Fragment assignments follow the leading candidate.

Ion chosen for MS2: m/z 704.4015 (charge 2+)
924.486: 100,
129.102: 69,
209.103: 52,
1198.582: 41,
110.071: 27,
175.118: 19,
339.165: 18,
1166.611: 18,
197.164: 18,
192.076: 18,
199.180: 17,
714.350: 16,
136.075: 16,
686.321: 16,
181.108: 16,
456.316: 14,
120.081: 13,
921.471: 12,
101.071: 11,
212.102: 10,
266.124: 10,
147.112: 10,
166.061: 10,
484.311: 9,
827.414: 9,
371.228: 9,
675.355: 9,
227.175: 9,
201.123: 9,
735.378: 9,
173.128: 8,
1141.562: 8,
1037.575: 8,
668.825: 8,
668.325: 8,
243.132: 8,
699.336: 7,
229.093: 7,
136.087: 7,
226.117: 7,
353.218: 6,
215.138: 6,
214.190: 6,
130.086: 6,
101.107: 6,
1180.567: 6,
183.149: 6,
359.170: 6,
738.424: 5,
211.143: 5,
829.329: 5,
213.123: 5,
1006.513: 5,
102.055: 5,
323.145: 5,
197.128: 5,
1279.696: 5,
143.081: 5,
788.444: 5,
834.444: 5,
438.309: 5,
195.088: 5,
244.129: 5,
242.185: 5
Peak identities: 175.118 is y1, 714.350 is y6, 924.486 is y8, 1037.575 is y9, 1166.611 is y10, 1279.696 is y11, 242.185 is b2, 371.228 is b3, 484.311 is b4, 353.218 is b3-18, 101.107 is a1, 214.190 is a2, 456.316 is a4, 101.071 is Q immonium, 102.055 is E immonium
Top candidate: KIEIPLPNEQAR
Estimated probability: 99%
Modifications: none | Chemical formula: C62H106N18O19 | Monoisotopic mass: 1406.7882 Da | Error: +0.2 ppm | Precursor neutral mass: 1406.788 Da | Residues whose order the peaks leave open: P5-L6, P7-A11

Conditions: Taxonomy: Drosophila melanogaster. The enzyme used for digestion was trypsin. For these measurements the instrument was Q Exactive and fragmentation was done by HCD.